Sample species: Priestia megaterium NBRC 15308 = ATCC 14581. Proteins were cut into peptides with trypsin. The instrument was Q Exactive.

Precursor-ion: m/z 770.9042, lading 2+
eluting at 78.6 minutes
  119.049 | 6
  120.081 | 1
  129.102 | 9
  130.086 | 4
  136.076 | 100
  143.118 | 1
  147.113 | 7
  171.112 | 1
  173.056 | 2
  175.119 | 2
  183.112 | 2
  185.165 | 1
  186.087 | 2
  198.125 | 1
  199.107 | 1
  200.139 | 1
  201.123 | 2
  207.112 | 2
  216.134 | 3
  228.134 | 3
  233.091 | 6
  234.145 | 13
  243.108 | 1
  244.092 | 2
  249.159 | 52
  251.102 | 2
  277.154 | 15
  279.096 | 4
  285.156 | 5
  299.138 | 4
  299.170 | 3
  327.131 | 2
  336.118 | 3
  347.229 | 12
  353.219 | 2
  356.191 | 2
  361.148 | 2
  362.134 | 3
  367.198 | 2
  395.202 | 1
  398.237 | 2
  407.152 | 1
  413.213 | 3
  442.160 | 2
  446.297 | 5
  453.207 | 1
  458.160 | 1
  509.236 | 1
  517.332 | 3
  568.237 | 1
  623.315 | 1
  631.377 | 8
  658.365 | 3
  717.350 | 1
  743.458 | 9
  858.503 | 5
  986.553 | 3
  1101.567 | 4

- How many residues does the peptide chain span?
  Its length is 14 residues.

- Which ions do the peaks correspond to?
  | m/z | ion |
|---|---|
| 147.113 | y1 |
| 234.145 | y2 |
| 347.229 | y3 |
| 446.297 | y4 |
| 517.332 | y5 |
| 631.377 | y6 |
| 858.503 | y8 |
| 986.553 | y10 |
| 277.154 | b2 |
| 129.102 | y1-H2O |
| 130.086 | y1-NH3 |
| 216.134 | y2-H2O |
| 249.159 | a2 |
| 143.118 | AV-CO internal |
| 171.112 | AV internal |
| 173.056 | DG internal |
| 183.112 | LS-H2O internal |
| 186.087 | AN internal |
| 200.139 | NL-CO internal |
| 201.123 | LS internal |
| 228.134 | NL internal |
| 243.108 | GAN internal |
| 244.092 | DGA internal |
| 251.102 | YD-CO internal |
| 279.096 | YD internal |
| 285.156 | NAV internal |
| 299.138 | YY-CO internal |
| 299.170 | ANL internal |
| 327.131 | YY internal |
| 336.118 | YDG internal |
| 356.191 | GANL internal |
| 398.237 | LNAV internal |
| 407.152 | YDGA internal |
| 413.213 | ANLN internal |
| 442.160 | YYD internal |
| 136.076 | imm(Y) |

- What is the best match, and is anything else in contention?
  LYYDGANLNAVLSK
How sure: 0.99

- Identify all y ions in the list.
  y1, y2, y3, y4, y5, y6, y8 and y10.

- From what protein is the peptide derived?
  Probable glycine dehydrogenase (decarboxylating) subunit 2 (gcvPB, A0A0B6ANM3), residues 243 to 256.

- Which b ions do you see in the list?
  b2.